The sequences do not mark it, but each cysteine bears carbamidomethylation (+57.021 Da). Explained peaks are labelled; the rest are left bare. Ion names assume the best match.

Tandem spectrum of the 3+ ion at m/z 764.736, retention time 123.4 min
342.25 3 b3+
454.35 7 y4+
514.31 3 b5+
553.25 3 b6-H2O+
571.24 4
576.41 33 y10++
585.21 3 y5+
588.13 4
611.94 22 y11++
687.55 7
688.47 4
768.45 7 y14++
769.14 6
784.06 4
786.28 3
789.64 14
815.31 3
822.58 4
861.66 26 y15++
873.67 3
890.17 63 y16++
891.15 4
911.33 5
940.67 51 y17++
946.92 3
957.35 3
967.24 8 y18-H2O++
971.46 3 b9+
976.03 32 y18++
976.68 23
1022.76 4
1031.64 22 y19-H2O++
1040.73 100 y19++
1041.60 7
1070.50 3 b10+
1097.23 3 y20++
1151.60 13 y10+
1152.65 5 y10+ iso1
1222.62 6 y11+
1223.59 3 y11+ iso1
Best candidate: VLEATGWDVVAPANFHMPPLK
ID confidence: firm
Monoisotopic mass: 2291.1773 Da; Intensity explained: 80%; Backbone bonds with an ion: 12 of 20; Neutral mass: 2291.186 Da; Stretches of unproven order: D8-V9, P12-H16, P18-K21

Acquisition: The sample: organism: Bdellovibrio bacteriovorus; material: cells; extract: sucrose gradient top fraction (soluble cytosolic proteins); method: LTQ Orbitrap Velos, CID, 120 min stepped gradient. Proteolytic enzyme: trypsin. Fragmentation: CID. Fragment tolerance: 0.5 m/z.